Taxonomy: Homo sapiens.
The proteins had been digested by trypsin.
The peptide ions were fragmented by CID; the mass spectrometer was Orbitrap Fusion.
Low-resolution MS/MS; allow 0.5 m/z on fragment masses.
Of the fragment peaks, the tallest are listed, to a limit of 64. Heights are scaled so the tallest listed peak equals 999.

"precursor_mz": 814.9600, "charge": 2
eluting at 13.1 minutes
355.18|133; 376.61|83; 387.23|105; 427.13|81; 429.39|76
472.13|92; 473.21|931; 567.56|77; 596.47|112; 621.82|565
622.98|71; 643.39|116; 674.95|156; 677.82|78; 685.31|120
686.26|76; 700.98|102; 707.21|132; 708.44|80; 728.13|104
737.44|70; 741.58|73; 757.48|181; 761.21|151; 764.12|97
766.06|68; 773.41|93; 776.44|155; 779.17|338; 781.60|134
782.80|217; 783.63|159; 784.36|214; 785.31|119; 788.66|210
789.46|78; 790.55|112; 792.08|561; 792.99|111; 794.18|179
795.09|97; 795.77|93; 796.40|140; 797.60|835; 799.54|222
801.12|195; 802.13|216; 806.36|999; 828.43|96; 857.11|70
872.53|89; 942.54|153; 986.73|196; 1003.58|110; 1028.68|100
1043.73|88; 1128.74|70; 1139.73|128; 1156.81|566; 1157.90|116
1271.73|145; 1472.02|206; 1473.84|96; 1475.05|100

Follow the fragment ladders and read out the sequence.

The neutral mass calculated from the precursor m/z 814.9600 and charge 2+ is 1627.905 Da.

y ions, from the C-terminus, starting at water plus a proton (19.018):
y2 473.21: +454.19 = possibly K(+229.16) + P (order not shown)
y ion 643.39: +170.18 = possibly A + V, or G + L/I (order not shown)
y ion 757.48: +114.09 = N
y ion 828.43: +70.95 = A
y ion 942.54: +114.11 = N
y ion 1043.73: +101.19 = T
y ion 1271.73: +228.00 = possibly D + L/I, or E + V, or M + P, or N + N (order not shown)
Whole peptide (MH+) minus the last y ion: 357.18 = Q with the terminal +229.16

For the b series, read from the N-terminus and start from a proton (1.007):
b2 472.13: +471.12 = possibly E + L/I, or N + Q, after taking off the terminal +229.16 (order not shown)
b ion 872.53: +400.40 = an unresolved gap
b ion 1156.81: +284.28 = possibly F + H, or H + M(+15.99), or Q + R (order not shown)
Whole peptide (MH+, less water) minus the last b ion: 454.09 = possibly K(+229.16) + P (order not shown)

Between the cleavages of b 472.13 and y 1271.73, by the precursor mass: 113.94 = N
Between the cleavages of b 472.13 and y 1043.73, by the precursor mass: 114.06 = N

Together the steps give [TMT6plex]-QNNTNAN{170.18}{454.19}, with each open stretch written as its mass.

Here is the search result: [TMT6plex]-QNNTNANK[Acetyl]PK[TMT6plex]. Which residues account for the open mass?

The gap of 170.18 is K[Acetyl], calculated 170.106.
The gap of 454.19 is PK[TMT6plex], calculated 454.311.
Its calculated mass is 1627.905 Da, and the precursor gives 1627.905.

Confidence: 99%
Annotated peaks: 472.13 [b2] | 473.21 [y2] | 643.39 [y3] | 757.48 [y4] | 784.36 [b5-NH3] | 785.31 [b5-NH3 M+1] | 806.36 [p-H2O^2] | 828.43 [y5] | 872.53 [b6] | 942.54 [y6] | 1043.73 [y7] | 1128.74 [a8] | 1139.73 [y8-H2O or b8-NH3] | 1156.81 [b8] | 1157.90 [b8 M+1] | 1271.73 [y9]